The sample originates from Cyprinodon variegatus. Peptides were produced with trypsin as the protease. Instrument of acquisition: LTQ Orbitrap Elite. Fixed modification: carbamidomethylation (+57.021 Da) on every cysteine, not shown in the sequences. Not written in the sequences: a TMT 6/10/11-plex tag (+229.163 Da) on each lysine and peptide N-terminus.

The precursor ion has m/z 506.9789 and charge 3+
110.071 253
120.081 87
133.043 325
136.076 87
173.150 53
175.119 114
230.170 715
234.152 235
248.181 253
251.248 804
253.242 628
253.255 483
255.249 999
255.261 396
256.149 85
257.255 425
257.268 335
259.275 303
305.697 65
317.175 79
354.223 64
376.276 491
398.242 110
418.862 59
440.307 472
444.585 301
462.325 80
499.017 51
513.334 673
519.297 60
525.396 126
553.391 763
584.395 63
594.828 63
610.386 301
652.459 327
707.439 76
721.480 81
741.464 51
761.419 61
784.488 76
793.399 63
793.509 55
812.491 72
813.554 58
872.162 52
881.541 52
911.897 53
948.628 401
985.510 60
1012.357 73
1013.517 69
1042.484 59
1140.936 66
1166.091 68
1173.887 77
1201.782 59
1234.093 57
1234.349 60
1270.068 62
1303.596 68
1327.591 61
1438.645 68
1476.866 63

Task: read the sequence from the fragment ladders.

The precursor's neutral mass is 1517.915 Da, given m/z 506.9789 and charge 3+.

y ladder, starting at 19.018 for water plus a proton, read from the C-terminus:
y1 376.276: +357.258 = K(+229.16)
y2 513.334: +137.058 = H
y3 610.386: +97.052 = P
y4 707.439: +97.053 = P
From: last y ion; to: whole peptide (MH+); difference: 811.48 = an unread stretch

The b-ion series, read from the N-terminus, with a start of 1.007 (one proton):
b2 440.307: +439.300 = possibly L/I + P, after taking off the terminal +229.16 (order not shown)
b3 553.391: +113.084 = L/I
b4 652.459: +99.068 = V
b5 812.491: +160.032 = C(+57.02)

From these steps alone: [439.300 Da]LVCPPHK. Any L could be I.

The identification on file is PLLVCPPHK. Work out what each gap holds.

(+229.16)-PL weighs 439.300, for the gap of 439.300.
Peptide mass: 1517.916 Da (calculated).

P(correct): 99%
Peak annotations: 110.071 immonium H, 133.043 immonium C(cam), 230.170 intact tag, 305.697 y3²⁺, 354.223 y4²⁺, 376.276 y1, 398.242 y8³⁺, 440.307 b2, 513.334 y2, 525.396 a3, 553.391 b3, 610.386 y3, 652.459 b4, 707.439 y4, 812.491 b5